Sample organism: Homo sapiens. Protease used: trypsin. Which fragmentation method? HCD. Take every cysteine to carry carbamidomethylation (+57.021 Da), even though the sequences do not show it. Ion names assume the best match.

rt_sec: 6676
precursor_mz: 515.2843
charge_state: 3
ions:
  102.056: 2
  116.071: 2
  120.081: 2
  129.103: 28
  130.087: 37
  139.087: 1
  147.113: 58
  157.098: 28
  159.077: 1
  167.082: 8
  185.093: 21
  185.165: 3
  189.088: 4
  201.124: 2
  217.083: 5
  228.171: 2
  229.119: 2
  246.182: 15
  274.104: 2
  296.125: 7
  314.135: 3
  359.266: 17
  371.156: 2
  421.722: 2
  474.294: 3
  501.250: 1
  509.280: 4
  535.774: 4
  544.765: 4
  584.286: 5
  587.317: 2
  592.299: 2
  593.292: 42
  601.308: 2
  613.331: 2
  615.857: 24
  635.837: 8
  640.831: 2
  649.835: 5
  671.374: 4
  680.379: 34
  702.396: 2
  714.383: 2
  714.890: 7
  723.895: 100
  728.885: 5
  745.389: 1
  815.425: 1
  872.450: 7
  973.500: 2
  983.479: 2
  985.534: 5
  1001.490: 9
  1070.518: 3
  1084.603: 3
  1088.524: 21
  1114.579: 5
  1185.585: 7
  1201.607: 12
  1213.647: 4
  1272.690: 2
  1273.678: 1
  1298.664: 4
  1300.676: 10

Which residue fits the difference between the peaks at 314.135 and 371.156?
Gap of 57.021 observed, consistent with residue mass 57.021 for glycine (G).

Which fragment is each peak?
y1 +K 147.113, y2 +V 246.182, y3 +L 359.266, y4 +D 474.294, y11(2+) 615.857, y12(2+) +E 680.379, y13(2+) +S 723.895, b2 +PS 185.093, b3 +E 314.135, b4 +G 371.156, b8(2+) 421.722, b10(2+) +VE 535.774, b11 +D 1185.585, b11(2+) 593.292, b12 +L 1298.664, b12(2+) 649.835, y1-18 129.103, y1-17 130.087, y2-18 228.171, y12-18(2+) 671.374, y13-18(2+) 714.890, b2-18 167.082, b3-18 296.125, b11-18(2+) 584.286, b12-18(2+) 640.831, a2 157.098, prec-18(3+) 509.280, internal-GT 159.077, internal-SE-28 189.088, internal-VE-28 201.124, internal-SE 217.083, internal-VE 229.119, internal-SEG 274.104, E immonium 102.056

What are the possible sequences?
{"PSEGTTLRVEDLVK": "99%"}